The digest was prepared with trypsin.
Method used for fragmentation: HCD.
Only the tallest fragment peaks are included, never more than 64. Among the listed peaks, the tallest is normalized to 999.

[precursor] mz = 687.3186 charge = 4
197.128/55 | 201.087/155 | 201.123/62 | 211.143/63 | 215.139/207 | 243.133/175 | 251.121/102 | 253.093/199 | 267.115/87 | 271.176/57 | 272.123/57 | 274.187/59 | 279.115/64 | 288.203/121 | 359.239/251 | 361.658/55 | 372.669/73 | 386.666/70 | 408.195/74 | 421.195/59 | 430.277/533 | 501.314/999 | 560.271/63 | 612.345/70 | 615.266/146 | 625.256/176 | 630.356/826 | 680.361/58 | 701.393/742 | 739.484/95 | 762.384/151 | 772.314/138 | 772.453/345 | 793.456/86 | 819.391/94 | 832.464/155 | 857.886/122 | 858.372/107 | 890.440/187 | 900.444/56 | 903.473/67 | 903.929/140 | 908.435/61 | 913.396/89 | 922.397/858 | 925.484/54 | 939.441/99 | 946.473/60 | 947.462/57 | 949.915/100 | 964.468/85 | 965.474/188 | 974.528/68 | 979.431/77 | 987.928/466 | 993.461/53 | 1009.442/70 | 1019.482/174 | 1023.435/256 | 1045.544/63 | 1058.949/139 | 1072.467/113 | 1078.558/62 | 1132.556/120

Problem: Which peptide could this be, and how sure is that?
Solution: HDKEDFPASWRSEEEMAAEAAALR (confidence 99%)

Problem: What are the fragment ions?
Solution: 201.087 = int AE; 253.093 = b2; 271.176 = y2-NH3; 272.123 = int AAE; 288.203 = y2; 359.239 = y3; 386.666 = b6^2+; 430.277 = y4; 501.314 = y5; 612.345 = y6-H2O; 615.266 = b15^3+; 625.256 = b5; 630.356 = y6; 701.393 = y7; 903.473 = y9; 903.929 = y16^2+; 913.396 = b15-H2O^2+; 922.397 = b15^2+; 939.441 = y17^2+; 1009.442 = b9-H2O; 1023.435 = b17^2+; 1058.949 = b18^2+

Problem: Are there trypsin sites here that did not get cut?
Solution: Cleavage was missed after K3 and R11, for a total of 2.

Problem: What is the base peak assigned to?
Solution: The peak at m/z 501.314 is the ion y5, which here means the last 5 residues (AAALR), charge 1+.

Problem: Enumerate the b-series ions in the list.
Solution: b2, b5, b6, b15, b17 and b18.